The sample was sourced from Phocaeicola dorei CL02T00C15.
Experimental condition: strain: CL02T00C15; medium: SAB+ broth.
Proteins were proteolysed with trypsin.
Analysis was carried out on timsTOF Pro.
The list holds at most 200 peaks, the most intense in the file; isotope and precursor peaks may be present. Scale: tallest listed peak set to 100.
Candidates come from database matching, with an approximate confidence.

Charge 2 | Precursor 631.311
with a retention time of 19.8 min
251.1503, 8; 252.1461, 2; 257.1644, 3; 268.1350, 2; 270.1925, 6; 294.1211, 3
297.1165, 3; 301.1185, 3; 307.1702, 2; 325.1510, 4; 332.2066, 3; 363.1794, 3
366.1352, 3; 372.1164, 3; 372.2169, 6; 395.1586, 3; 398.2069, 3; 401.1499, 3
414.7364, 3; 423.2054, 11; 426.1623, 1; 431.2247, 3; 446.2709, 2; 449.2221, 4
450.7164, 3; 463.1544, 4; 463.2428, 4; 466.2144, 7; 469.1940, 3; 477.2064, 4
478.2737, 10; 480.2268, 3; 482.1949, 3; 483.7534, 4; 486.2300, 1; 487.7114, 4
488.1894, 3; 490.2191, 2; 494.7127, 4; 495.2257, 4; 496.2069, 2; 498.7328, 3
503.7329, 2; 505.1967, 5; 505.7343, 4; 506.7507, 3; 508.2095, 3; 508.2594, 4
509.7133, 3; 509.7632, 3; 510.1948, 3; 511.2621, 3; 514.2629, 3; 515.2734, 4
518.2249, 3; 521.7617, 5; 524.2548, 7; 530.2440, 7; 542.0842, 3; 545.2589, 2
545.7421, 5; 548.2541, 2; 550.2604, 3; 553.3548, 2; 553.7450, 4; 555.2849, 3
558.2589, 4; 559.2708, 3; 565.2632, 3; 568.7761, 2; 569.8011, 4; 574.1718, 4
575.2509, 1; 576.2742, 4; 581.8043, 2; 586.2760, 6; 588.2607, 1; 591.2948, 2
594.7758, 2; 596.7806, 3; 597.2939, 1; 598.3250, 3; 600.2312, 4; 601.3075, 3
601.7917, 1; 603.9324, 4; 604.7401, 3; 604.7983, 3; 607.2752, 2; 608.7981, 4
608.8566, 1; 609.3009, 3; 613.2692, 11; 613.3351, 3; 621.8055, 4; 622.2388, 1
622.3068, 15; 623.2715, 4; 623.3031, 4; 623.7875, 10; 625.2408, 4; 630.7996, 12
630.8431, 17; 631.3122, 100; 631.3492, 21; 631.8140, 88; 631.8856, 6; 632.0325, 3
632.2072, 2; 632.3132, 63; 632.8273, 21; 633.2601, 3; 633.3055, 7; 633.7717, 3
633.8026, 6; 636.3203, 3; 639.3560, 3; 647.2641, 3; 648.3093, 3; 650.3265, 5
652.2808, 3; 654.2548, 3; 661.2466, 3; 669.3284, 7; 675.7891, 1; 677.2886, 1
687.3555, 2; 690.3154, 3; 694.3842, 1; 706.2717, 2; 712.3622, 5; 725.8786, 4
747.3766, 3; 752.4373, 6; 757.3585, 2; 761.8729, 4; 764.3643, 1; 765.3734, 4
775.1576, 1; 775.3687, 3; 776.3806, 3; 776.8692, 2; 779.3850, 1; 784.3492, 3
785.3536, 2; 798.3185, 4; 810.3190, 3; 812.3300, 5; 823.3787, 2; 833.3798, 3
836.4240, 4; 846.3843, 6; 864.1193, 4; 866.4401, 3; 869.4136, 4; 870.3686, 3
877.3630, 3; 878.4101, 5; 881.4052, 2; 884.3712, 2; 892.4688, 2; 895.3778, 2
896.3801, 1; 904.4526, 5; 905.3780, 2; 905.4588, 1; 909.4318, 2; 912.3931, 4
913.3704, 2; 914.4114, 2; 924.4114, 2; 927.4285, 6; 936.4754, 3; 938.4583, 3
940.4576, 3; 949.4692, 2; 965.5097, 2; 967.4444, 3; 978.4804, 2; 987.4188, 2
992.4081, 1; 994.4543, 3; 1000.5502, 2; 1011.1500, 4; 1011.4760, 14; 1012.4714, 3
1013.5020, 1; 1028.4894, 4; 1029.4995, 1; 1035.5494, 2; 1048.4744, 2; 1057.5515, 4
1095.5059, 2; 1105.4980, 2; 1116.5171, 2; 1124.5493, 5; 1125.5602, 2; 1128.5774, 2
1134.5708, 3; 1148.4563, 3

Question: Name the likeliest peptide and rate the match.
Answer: HLVQDGNYTSK
Confidence: 0.99

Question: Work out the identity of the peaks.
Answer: b2 251.1503 | b3-H2O 332.2066 | b4 478.2737 | b9-H2O(2+) 505.7343 | b10(2+) 558.2589 | b5-NH3 576.2742 | p-H2O(2+) 622.3068 | p(2+) 631.3122 | p(2+) iso1 631.8140 | b6-NH3 633.3055 | b6 650.3265 | y6-NH3 652.2808 | y6 669.3284 | b7 764.3643 | y7 784.3492 | y7 iso1 785.3536 | y8-NH3 895.3778 | y8-NH3 iso1 896.3801 | b8-H2O 909.4318 | y8 912.3931 | b8 927.4285 | y9-NH3 994.4543 | y9 1011.4760 | y9 iso1 1012.4714 | b9 1028.4894 | b9 iso1 1029.4995 | y10 1124.5493 | y10 iso1 1125.5602

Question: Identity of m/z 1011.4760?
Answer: The signal at m/z 1011.4760 corresponds to y9, namely the last 9 residues (VQDGNYTSK), charge 1+.

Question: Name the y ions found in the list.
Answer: y6, y7, y8, y9 and y10.